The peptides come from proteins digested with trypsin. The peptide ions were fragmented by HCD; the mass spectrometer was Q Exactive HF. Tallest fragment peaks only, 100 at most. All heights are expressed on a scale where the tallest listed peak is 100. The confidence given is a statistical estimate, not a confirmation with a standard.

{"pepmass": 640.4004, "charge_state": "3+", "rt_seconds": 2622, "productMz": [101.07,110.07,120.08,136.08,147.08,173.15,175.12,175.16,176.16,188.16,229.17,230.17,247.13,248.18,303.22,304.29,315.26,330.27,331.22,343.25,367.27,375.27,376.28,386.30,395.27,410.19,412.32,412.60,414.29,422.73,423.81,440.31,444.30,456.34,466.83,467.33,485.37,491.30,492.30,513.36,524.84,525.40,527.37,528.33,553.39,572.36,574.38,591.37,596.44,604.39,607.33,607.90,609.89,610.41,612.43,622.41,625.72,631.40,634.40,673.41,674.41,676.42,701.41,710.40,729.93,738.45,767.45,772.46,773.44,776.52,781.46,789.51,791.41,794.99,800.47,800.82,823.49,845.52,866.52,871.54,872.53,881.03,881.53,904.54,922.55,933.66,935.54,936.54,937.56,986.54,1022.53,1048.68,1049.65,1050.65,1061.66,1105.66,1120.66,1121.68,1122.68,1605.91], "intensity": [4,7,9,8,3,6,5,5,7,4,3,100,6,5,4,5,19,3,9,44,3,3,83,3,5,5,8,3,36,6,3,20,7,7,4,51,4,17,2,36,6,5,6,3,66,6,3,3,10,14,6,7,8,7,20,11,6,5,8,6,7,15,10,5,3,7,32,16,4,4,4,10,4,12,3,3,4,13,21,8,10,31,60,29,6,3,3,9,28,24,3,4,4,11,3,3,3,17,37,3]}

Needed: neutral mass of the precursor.
1918.179 Da, found by subtracting 1.00728 from the m/z and multiplying the difference by 3.

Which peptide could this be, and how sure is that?
[TMT6plex]-TLQEAVDSLK[TMT6plex]K[TMT6plex] - almost certain, 99%

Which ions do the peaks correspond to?
101.07 -> immonium Q | 230.17 -> whole tag | 303.22 -> a1 | 331.22 -> b1 | 367.27 -> y2 2+ | 376.28 -> y1 | 423.81 -> y3 2+ | 444.30 -> b2 | 467.33 -> y4 2+ | 524.84 -> y5 2+ | 572.36 -> b3 | 574.38 -> y6 2+ | 609.89 -> y7 2+ | 634.40 -> precursor-H2O 3+ | 673.41 -> a4 | 674.41 -> y8 2+ | 701.41 -> b4 | 729.93 -> y9-NH3 2+ | 738.45 -> y9 2+ | 772.46 -> b10 2+ | 794.99 -> y10 2+ | 933.66 -> y4 | 986.54 -> b7 | 1048.68 -> y5
Further peaks fit a co-eluting peptide: [TMT6plex]-LAVYIDK[TMT6plex]/2 at m/z 640.41, with 414.29 -> b2 | 491.30 -> y2 | 513.36 -> b3 | 604.39 -> y3 | 676.42 -> b4 | 767.45 -> y4 | 789.51 -> b5 | 866.52 -> y5 | 904.54 -> b6 | 937.56 -> y6